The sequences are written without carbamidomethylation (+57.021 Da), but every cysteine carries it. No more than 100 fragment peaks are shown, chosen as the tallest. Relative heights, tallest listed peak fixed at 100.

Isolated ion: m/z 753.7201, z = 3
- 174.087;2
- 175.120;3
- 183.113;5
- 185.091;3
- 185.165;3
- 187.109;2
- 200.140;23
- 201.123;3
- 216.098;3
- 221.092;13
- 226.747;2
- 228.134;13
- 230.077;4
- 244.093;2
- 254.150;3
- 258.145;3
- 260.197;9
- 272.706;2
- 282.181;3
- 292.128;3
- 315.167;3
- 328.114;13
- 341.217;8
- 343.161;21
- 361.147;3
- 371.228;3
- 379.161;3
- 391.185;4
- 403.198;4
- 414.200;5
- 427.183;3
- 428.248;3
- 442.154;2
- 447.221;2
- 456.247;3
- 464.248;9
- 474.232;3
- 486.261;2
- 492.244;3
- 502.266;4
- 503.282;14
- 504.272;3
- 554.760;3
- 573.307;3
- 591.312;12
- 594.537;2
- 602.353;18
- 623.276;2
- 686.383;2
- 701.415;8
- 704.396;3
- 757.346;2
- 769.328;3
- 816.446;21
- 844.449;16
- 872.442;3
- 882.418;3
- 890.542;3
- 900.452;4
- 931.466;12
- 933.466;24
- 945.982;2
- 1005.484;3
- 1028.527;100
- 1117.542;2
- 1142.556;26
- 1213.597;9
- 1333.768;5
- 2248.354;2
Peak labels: [(1028.527, "y9"), (1142.556, "y10"), (933.466, "b9"), (200.140, "internal IN-28"), (343.161, "internal IND"), (816.446, "y7"), (602.353, "y5"), (503.282, "y4"), (228.134, "internal IN"), (221.092, "b2"), (328.114, "internal PDD"), (931.466, "y8"), (591.312, "b6"), (1213.597, "y11"), (464.248, "a5"), (260.197, "y2"), (701.415, "y6"), (414.200, "internal NDLA"), (183.113, "internal SL-18"), (230.077, "internal ND"), (573.307, "b6-18"), (492.244, "b5"), (361.147, "b4-18"), (201.123, "internal SL"), (371.228, "y3-18"), (292.128, "b3"), (474.232, "b5-18"), (379.161, "b4"), (456.247, "internal INDL"), (216.098, "internal GAS"), (427.183, "internal PDDV"), (704.396, "b7"), (244.093, "internal NE"), (686.383, "b7-18"), (486.261, "y4-17"), (442.154, "internal NPDD")]
Possible peptides:
1) YGASLVINDLANPDDVVNEIK (0.99)
Theoretical neutral mass: 2258.1430 Da
Precursor error: -2.0 ppm
Intensity explained: 78%
Source protein: Peroxisomal hydratase-dehydrogenase-epimerase (BJF96_g2464, A0A2J8FHK8)
Position in protein: 336-356
Species: Verticillium dahliae
Neutral mass: 2258.138 Da
Residues the ladder does not order: Y1-G2, N8-D9, N18-E19, I20-K21

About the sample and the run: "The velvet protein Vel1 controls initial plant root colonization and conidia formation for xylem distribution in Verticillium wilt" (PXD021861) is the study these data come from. Sample species: Verticillium dahliae JR2. Recorded for this sample: strain: JR2; material: mycelium; medium: potato dextrose medium; time: 72 h growth; extract: GFP-Trap affinity pull-down. Enzymatic digestion was performed using trypsin. Spectra from Q Exactive HF. Multiply charged fragments may be listed at their singly charged m/z, since the data were charge-deconvoluted.